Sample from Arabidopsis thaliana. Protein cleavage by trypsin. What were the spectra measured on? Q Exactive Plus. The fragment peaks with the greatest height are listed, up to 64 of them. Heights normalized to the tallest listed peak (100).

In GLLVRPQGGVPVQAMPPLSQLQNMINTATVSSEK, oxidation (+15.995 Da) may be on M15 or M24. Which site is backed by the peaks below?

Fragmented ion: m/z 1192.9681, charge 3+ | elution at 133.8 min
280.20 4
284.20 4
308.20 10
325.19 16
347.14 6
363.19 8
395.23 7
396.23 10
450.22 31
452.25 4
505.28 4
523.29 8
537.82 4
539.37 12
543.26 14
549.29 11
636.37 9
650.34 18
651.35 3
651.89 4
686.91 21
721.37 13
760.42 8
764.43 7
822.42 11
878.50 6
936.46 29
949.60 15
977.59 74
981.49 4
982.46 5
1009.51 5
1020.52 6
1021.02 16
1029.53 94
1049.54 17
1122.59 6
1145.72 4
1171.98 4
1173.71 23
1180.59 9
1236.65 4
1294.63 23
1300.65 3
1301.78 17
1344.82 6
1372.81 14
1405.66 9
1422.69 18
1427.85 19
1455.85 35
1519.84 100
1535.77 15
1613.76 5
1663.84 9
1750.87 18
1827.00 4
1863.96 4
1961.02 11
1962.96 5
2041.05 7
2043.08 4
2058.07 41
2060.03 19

The modification is assigned to M15: GLLVRPQGGVPVQAM(+15.99)PPLSQLQNMINTATVSSEK. Checked against y19^2 at 1029.53, b15 at 1519.84 and y19 at 2058.07: M15 fits, no fit for M24.

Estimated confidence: 99%
Assignments:
284.20 → b3
308.20 → int(PPL)
325.19 → int(PVQ)
347.14 → int(QAM(+15.99))
363.19 → y3
395.23 → int(PPLS)
396.23 → int(PVQA)
450.22 → y4
523.29 → int(PPLSQ)
537.82 → b11^2
539.37 → b5
543.26 → int(PVQAM(+15.99))
549.29 → y5
636.37 → int(PPLSQL)
650.34 → y6
686.91 → b14^2
721.37 → y7
760.42 → b15^2
822.42 → y8
936.46 → y9
949.60 → a10
977.59 → b10
1020.52 → y19-H2O^2
1021.02 → y19-NH3^2
1029.53 → y19^2
1049.54 → y10
1145.72 → a12
1173.71 → b12
1180.59 → y11
1294.63 → y12
1300.65 → y24^2
1301.78 → b13
1344.82 → a14
1372.81 → b14
1405.66 → y13-NH3
1422.69 → y13
1455.85 → b15-CH4SO
1519.84 → b15
1535.77 → y14
1663.84 → y15
1750.87 → y16
1863.96 → y17
1961.02 → y18
2058.07 → y19